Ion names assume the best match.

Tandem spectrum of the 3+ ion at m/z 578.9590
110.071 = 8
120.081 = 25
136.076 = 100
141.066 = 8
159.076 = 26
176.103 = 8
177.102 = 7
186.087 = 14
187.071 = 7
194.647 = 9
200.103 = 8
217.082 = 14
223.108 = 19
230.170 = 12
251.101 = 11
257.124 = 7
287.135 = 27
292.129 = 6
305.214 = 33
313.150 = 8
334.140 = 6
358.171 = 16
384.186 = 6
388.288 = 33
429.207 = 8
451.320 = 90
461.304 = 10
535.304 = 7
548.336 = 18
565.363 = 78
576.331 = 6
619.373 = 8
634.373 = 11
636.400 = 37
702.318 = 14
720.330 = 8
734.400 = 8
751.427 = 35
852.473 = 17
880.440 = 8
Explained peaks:
  451.320 y1
  565.363 y2
  636.400 y3
  751.427 y4
  852.473 y5
  159.076 b2
  287.135 b3
  358.171 b4
  429.207 b5
  720.330 b8
  548.336 y2-NH3
  619.373 y3-NH3
  734.400 y4-NH3
  141.066 b2-H2O
  702.318 b8-H2O
  186.087 int GQ
  187.071 int DA
  200.103 int QA
  217.082 int TD
  223.108 int SY-CO
  251.101 int SY
  257.124 int GQA
  292.129 int GFS
  120.081 F immonium
  136.076 Y immonium
  305.214 intact tag
Proposed sequence: TGQAAGFSYTDANK(tmtpro)
Confidence in the match: very strong
Monoisotopic mass: 1733.8545 Da
Precursor mass error: +0.4 ppm
Neutral mass: 1733.855 Da

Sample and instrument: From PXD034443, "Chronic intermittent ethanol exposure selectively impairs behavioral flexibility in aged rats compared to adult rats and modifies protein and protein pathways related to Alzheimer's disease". The specimen is from Rattus norvegicus. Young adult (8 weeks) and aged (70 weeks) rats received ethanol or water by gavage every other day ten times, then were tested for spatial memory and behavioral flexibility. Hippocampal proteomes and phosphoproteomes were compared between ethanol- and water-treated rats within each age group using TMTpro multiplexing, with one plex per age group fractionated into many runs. Experimental condition: material: hippocampus; time: young adult (8 weeks old at start); tmt mix: ethanol gavage and water gavage rats; fraction: 15. Proteins were cut into peptides with trypsin. Acquisition instrument: Q Exactive HF.